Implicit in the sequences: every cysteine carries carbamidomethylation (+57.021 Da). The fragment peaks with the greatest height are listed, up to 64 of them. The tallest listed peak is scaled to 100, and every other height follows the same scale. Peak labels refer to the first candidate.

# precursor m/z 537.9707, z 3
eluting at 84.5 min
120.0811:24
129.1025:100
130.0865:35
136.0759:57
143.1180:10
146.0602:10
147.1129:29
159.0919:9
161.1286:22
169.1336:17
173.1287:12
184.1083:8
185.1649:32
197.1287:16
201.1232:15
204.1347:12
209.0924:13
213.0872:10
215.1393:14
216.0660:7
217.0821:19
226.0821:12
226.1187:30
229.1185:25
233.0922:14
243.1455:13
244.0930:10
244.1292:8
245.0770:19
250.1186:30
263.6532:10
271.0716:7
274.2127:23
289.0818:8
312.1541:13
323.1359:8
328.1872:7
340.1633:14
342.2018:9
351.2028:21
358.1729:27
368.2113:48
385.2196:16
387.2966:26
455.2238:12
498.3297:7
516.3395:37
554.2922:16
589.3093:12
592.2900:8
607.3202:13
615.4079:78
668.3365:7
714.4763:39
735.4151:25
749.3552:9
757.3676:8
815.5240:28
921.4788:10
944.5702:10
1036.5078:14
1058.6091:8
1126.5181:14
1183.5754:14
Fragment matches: nothing assigned
Rank 1: no reliable match
Measured neutral mass: 1610.890 Da

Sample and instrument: Experimental condition: organism: Pleuromamma xiphias; material: whole body (single copepod); setting: open ocean, subtropical Atlantic, plankton tow. Peptides were generated by digestion with trypsin. Fragmentation: HCD; instrument: Q Exactive.